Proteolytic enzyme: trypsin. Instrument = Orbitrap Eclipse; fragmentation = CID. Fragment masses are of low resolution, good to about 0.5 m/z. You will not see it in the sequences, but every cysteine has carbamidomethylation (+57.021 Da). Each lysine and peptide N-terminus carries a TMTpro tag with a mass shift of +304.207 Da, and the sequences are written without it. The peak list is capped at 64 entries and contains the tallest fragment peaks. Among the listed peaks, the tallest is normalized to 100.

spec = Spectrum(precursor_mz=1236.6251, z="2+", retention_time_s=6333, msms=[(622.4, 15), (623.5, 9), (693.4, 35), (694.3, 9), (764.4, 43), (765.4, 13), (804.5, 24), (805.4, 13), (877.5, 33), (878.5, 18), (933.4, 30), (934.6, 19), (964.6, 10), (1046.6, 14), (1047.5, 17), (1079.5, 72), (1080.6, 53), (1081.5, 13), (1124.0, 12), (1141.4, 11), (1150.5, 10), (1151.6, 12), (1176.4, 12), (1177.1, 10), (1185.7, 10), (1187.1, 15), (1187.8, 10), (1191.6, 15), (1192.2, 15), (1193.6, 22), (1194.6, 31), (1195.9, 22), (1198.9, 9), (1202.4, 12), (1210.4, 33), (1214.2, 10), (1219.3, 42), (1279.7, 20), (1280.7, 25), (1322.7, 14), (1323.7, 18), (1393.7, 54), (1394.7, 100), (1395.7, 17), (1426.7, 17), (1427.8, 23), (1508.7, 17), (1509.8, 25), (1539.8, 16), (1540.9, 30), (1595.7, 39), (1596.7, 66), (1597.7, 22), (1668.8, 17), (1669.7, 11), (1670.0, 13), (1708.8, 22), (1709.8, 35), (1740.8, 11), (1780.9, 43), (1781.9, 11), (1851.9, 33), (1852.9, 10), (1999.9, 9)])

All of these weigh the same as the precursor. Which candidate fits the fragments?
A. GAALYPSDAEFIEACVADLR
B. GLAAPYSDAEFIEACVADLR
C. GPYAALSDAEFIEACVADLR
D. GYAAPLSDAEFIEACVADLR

Pick C, GPYAALSDAEFIEACVADLR. Matched b and y ions stand at 16 for A, 16 for B, 20 for C and 18 for D.

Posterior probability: 0.99
Annotation: 622.4 b(3), 693.4 b(4), 694.3 b(4) M+1, 764.4 b(5), 765.4 b(5) M+1, 804.5 y(7), 805.4 y(7) M+1, 877.5 b(6), 878.5 b(6) M+1, 933.4 y(8), 964.6 b(7), 1046.6 y(9), 1079.5 b(8), 1080.6 b(8) M+1, 1150.5 b(9), 1193.6 y(10), 1279.7 b(10), 1322.7 y(11), 1393.7 y(12), 1426.7 b(11), 1508.7 y(13), 1539.8 b(12), 1595.7 y(14), 1668.8 b(13), 1669.7 b(13) M+1, 1708.8 y(15)